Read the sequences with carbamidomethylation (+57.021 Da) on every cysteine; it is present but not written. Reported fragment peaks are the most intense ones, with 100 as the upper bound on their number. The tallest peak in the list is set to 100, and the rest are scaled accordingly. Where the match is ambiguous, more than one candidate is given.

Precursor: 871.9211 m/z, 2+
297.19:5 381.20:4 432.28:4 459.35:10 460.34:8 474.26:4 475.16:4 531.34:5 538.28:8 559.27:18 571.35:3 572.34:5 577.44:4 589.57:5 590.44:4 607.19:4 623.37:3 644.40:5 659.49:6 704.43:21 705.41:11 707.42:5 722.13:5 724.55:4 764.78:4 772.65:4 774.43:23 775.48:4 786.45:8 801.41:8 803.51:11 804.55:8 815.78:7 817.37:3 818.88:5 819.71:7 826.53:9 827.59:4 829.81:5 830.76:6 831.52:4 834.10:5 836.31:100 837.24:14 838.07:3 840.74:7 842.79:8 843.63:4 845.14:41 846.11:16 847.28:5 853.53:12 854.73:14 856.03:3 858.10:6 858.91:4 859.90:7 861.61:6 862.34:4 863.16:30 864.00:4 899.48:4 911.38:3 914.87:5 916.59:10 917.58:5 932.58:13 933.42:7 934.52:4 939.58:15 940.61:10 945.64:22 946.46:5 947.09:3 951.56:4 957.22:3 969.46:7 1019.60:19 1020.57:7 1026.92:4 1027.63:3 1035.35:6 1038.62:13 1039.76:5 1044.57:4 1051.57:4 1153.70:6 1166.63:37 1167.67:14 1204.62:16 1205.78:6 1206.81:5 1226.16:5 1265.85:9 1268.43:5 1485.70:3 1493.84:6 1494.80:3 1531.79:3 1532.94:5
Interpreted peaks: 459.35 y4; 572.34 y5; 659.49 y6; 774.43 y7; 932.58 y9; 1019.60 y10; 1166.63 y11; 1265.85 y12; 1485.70 y14; 577.44 b5; 969.46 b9; 297.19 b3-H2O; 559.27 b5-H2O; 707.42 b6-NH3; 951.56 b9-H2O; 1493.84 b14-H2O; 863.16 precursor-H2O++; 775.48 y7 isotope; 933.42 y9 isotope; 1020.57 y10 isotope; 1167.67 y11 isotope
Candidate sequences:
* EQGYVFSSAN[Deamidated]SINIGR	98%
Monoisotopic mass: 1741.8271 Da
Precursor error: +0.3 ppm
Explained intensity: 27%
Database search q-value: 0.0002
Neutral mass: 1741.828 Da

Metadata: Source species: Eubacterium limosum. The sample: strain: ATCC 8486; genome: CP019962.1; material: cells; treatment: gamma-butyrobetaine as growth substrate; dose: 50 mM; medium: defined anaerobic low salt medium. Proteins were cut into peptides with trypsin. Instrument | Orbitrap Fusion. Expect fragment mass errors of up to 0.5 m/z.